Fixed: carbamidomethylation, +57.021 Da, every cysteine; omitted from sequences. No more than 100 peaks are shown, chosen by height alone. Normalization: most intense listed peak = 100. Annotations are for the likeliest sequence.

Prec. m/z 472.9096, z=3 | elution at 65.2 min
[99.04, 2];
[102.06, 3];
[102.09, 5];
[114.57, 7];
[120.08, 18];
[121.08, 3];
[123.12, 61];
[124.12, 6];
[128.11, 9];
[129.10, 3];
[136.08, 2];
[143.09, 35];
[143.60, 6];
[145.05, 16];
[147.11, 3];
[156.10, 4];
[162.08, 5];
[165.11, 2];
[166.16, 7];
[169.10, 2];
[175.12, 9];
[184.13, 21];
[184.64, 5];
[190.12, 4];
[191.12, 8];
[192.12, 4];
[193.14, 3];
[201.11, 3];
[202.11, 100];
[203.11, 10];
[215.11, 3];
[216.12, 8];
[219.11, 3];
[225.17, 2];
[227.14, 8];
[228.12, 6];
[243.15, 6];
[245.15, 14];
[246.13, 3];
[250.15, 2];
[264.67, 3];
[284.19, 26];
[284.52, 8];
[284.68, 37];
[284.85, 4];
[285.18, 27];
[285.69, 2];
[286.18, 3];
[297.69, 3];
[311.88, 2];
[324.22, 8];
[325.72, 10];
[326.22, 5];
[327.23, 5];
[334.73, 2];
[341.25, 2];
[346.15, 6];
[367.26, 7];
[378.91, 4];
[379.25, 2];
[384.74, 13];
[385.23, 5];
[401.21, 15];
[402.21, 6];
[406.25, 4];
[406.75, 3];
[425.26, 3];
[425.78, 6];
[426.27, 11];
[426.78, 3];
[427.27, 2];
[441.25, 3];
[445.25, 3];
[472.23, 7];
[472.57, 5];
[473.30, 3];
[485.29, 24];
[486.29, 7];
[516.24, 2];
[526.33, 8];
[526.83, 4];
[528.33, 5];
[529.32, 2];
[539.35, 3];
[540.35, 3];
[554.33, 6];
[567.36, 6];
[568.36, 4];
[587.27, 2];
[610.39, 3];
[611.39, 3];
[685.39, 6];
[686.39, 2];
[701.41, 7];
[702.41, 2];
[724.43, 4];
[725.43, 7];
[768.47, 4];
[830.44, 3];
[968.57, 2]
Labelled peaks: none
Peptide call: no reliable match
Neutral mass: 1415.707 Da

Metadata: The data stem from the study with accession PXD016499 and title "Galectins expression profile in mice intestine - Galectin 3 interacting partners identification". Biological source: Mus musculus. Sample conditions: strain: C57BL/6; material: jejunum enterocytes. Protease for the digest: trypsin. Fragmentation used: HCD.